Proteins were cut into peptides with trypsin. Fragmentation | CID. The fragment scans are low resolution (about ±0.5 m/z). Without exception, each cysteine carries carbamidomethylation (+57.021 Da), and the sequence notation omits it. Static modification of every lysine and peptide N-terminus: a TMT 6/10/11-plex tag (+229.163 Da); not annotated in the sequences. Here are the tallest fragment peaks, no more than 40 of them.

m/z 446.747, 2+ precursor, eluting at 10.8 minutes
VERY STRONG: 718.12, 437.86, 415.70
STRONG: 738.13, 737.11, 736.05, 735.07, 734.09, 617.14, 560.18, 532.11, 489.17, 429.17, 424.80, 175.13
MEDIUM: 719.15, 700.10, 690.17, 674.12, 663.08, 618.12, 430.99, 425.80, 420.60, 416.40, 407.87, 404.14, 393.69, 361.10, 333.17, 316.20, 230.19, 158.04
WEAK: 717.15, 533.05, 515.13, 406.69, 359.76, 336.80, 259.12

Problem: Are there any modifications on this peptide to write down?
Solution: No, none to report.

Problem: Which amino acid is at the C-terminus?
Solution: Residue: arginine (R).

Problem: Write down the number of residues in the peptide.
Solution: The peptide has 7 residues.

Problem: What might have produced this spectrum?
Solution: MGAAASR [85%]

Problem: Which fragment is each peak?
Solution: 158.04 -> y1-NH3, 175.13 -> y1, 333.17 -> y3 or a1, 361.10 -> b1, 404.14 -> y4, 437.86 -> precursor-H2O(2+), 489.17 -> b3, 515.13 -> y6-NH3, 532.11 -> y6, 533.05 -> y6 M+1, 560.18 -> b4

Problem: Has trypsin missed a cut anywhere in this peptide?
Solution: No missed cleavages.

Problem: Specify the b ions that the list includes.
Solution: b1, b3 and b4.